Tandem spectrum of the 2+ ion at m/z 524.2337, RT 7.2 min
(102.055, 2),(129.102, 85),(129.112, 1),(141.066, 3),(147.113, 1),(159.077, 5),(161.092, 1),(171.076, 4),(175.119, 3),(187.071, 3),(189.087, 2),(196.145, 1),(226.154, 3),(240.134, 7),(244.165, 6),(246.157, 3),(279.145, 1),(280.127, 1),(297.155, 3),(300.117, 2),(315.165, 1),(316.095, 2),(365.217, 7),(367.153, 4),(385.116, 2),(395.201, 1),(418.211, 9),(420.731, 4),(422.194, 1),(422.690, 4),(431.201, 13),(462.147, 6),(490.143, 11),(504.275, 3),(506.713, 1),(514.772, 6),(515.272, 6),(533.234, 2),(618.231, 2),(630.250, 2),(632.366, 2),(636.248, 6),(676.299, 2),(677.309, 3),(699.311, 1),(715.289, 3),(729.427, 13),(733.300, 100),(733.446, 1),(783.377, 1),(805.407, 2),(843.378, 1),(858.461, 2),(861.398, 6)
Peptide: GEKPCDC[+71.0371]PK
Chance of being right: 90%
Monoisotopic mass: 1046.4525 Da
Matched intensity: 75%
Protein: Metallothionein (Amuc_1311, B2URQ0)
Precursor neutral mass: 1046.453 Da
Residues the ladder does not order: G1-E2
Matched peaks: imm(E) = 102.055; y_1-H2O = 129.102; y_1 = 147.113; a_2 = 159.077; b_2 = 187.071; y_2-H2O = 226.154; y_2 = 244.165; b_3-H2O = 297.155; b_3 = 315.165; internal PCD = 316.095; y_6++ = 367.153; y_3 = 418.211; y_7-H2O++ = 422.194; y_7-NH3++ = 422.690; y_7++ = 431.201; internal PCDC[+71.0371] = 490.143; y_4 = 533.234; y_5-H2O = 618.231; b_6 = 630.250; y_5 = 636.248; y_6-H2O = 715.289; y_6 = 733.300; y_7-H2O = 843.378; y_7 = 861.398

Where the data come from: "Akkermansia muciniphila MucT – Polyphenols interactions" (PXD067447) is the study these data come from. Sample source (organism): Akkermansia muciniphila ATCC BAA-835. Sample details: strain: MucT (ATCC BAA-835); material: cells; medium: basal medium; treatment: vehicle control; time: 12 h. The peptides come from proteins digested with trypsin. Acquisition details: instrument Orbitrap Exploris 480, fragmentation HCD.